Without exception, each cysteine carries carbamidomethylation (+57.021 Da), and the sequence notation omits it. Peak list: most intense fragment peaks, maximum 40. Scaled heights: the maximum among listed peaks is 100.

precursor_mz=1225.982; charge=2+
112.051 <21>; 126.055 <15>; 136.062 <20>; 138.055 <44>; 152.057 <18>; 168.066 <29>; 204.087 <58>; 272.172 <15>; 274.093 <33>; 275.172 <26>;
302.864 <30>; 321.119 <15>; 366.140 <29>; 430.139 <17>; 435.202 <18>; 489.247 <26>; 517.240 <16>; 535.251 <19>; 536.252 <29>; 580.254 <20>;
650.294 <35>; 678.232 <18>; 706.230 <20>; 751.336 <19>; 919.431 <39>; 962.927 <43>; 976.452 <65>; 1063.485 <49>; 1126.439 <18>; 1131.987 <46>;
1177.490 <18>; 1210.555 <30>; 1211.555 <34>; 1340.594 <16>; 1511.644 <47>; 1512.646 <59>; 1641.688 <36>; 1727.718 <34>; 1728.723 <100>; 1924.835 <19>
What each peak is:
* 275.172 = y3
* 430.139 = b4-H3PO4
* 435.202 = y4
* 536.252 = y5
* 650.294 = y6
* 706.230 = b6-H2O
* 751.336 = y7
* 919.431 = y9
* 976.452 = y10
* 1063.485 = y11
* 1210.555 = y12
* 1211.555 = y12 13C
* 1511.644 = y15
* 1512.646 = y15 13C
* 1727.718 = y17
Ranking:
* EACS(ph)PVSEGDEFSGPATNTCGAK, probability 0.99
Modified residues: phosphorylation on S4
Elemental formula: C95H148N27O43PS2
Calculated monoisotopic mass: 2449.9403 Da
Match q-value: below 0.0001
Protein match: Solute carrier family 7 member 14 (SLC7A14, Q8TBB6)
Organism: Homo sapiens
Observed mass: 2449.949 Da

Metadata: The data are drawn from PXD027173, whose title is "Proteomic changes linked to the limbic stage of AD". Biological source: Homo sapiens. Conditions of this sample: material: brain tissue, entorhinal cortex; clinical group: Alzheimer's disease (Braak stage III-IV); extract: Fe(III)-IMAC phosphopeptide enrichment. The proteins had been digested by trypsin. Instrument = Q Exactive HF; fragmentation = HCD.